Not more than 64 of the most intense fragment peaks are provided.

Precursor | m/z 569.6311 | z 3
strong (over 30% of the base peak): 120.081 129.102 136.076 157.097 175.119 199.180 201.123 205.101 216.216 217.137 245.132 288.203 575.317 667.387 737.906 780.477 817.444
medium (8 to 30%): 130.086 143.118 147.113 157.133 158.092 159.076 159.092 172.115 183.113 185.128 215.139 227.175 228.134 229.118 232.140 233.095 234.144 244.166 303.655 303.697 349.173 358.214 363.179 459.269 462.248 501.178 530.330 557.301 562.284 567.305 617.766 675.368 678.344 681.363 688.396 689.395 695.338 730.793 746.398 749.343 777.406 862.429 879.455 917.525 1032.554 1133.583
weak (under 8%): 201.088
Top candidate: TMLDLTN[Deamidated]HIHELLR
Assignment confidence: 0.99
Monoisotopic mass: 1705.8821 Da
Precursor mass error: -6.2 ppm
Matched intensity: 27%
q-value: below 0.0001
Source protein: Phosphoenolpyruvate carboxylase (ppc, Q8DV10)
Location: 146-159
Organism: Streptococcus mutans
Neutral mass: 1705.871 Da
Labelled peaks: [(158.092, "y1-NH3"), (175.119, "y1"), (205.101, "a2"), (233.095, "b2"), (288.203, "y2"), (459.269, "y7^2"), (530.330, "y4"), (567.305, "y9^2"), (667.387, "y5"), (681.363, "y11^2"), (737.906, "y12^2"), (780.477, "y6"), (917.525, "y7"), (1032.554, "y8")]

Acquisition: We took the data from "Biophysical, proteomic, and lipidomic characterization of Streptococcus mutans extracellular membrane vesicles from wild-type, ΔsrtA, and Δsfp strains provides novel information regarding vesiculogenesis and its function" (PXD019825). The biological source of the sample is Streptococcus mutans serotype C. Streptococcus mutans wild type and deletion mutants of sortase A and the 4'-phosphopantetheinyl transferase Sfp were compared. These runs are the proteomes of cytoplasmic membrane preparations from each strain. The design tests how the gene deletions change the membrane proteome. Experimental condition: material: cytoplasmic membrane; medium: Terleckyj defined medium; genotype: wild type. For digestion, trypsin was used. MS instrument: Q Exactive HF.